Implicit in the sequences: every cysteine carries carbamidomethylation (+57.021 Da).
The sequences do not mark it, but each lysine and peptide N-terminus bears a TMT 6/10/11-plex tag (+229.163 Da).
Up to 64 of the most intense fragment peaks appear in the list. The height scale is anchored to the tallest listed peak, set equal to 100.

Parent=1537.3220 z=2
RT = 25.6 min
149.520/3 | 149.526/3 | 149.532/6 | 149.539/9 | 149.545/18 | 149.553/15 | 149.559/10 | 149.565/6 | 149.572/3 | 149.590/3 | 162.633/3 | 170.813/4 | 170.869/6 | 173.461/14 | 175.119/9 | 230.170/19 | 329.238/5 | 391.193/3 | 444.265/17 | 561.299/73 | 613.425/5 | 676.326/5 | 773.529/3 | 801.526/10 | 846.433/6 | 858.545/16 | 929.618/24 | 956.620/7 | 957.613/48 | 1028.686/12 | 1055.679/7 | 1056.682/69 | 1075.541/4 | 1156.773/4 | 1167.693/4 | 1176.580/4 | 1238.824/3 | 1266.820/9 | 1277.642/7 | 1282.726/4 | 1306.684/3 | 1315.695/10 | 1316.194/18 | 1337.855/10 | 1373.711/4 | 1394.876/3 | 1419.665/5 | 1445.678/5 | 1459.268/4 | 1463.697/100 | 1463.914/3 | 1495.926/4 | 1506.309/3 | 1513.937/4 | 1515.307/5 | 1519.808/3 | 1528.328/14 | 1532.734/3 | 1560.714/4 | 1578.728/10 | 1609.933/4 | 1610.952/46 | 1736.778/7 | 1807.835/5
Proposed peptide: VDKGVVPLAGTDGETTTQGLDGLSER - confident, 99%
Formula: C125[13C]8H223N33[15N]2O47
Precursor mass error: -1.6 ppm
Share of listed intensity explained: 78%
Cleavages seen: 19 of 25
From protein: Fructose-bisphosphate aldolase C (ALDOC, P09972)
Protein positions: 109-134
Organism: Homo sapiens
Observed mass: 3072.629 Da
Peak annotations:
y1: 175.12
tag ion: 230.17
b1: 329.24
y3: 391.19
b2: 444.27
y5: 561.30
int KGVV: 613.43
y6: 676.33
a3: 773.53
b3: 801.53
y8: 846.43
b4: 858.55
a5: 929.62
b5: 957.61
a6: 1028.69
b6: 1056.68
y10: 1075.54
y11: 1176.58
a8: 1238.82
b8: 1266.82
y12: 1277.64
y24-H2O 2+: 1306.68
y24 2+: 1315.70
y24 2+ isotope: 1316.19
b9: 1337.86
b10: 1394.88
y14-H2O: 1445.68
y14: 1463.70
b11: 1495.93
parent-H2O 2+: 1528.33
y15-H2O: 1560.71
y15: 1578.73
b12: 1610.95
y17: 1736.78
y18: 1807.84

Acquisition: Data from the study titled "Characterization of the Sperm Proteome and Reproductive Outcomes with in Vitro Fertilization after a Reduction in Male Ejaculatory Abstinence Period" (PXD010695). The biological material was derived from Homo sapiens. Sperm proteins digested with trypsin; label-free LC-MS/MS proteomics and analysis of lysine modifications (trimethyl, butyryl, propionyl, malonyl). Sample conditions: material: sperm from semen; clinical group: normal. The digesting enzyme was trypsin. Peptides were fragmented with HCD and the spectra were recorded on Orbitrap Fusion.